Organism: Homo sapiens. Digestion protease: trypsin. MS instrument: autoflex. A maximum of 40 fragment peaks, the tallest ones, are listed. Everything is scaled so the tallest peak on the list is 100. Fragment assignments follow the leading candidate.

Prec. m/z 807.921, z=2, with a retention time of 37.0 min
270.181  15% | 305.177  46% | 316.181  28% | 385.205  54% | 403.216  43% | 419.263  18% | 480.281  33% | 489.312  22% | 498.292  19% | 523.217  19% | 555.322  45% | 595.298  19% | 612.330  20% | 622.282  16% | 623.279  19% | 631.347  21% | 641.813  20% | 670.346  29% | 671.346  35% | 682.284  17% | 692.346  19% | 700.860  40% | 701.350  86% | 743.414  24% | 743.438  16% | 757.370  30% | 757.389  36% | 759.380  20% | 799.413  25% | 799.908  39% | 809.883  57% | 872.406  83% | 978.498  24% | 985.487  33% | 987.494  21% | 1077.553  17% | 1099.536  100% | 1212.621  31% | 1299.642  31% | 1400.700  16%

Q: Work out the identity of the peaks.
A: y3 (305.177), b3 (316.181), b4-H2O (385.205), b4 (403.216), b5-H2O (498.292), y5 (555.322), b6-H2O (612.330), y12-NH3++ (641.813), y6 (670.346), y13-NH3++ (692.346), y13++ (700.860), b7 (743.438), y7 (757.389), prec-NH3++ (799.413), prec-NH3++ isotope (799.908), y8 (872.406), y9 (985.487), y10 (1099.536), y11 (1212.621), y12 (1299.642), y13 (1400.700)

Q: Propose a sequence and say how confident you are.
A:
* TITSLNLDSN[+0.9840]HITGK (firm, 99%)

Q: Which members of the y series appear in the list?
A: y3, y5, y6, y7, y8, y9, y10, y11, y12 and y13.